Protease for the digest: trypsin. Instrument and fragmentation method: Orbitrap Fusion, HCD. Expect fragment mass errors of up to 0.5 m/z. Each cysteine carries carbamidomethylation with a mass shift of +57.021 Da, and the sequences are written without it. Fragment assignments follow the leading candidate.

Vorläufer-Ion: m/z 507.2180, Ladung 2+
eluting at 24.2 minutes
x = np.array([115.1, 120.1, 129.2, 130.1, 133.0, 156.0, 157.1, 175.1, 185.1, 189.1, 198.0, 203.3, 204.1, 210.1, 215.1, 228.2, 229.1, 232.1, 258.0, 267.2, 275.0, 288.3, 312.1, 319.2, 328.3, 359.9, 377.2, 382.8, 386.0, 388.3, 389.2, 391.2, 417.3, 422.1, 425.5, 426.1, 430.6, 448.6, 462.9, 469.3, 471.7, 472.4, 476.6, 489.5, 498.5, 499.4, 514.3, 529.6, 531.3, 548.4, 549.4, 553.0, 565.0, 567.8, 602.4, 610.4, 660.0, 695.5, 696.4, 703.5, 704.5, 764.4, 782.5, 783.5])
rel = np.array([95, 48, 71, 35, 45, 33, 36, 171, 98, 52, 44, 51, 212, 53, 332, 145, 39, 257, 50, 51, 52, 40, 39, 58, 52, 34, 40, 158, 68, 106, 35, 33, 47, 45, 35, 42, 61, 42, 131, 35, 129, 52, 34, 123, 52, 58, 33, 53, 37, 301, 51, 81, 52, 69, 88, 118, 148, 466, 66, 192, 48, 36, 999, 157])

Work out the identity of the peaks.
{"imm(F)": 120.1, "y1+": 175.1, "a2+": 204.1, "b2+": 232.1, "b3+": 319.2, "y6-H2O++": 382.8, "y3+": 388.3, "y3+ isotope": 389.2, "y7-H2O++": 462.9, "y7++": 471.7, "y4-NH3+": 531.3, "y4+": 548.4, "y4+ isotope": 549.4, "y5+": 695.5, "y5+ isotope": 696.4, "y6-H2O+": 764.4, "y6+": 782.5, "y6+ isotope": 783.5}

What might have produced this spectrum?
{"ACSFCNVR": "99%"}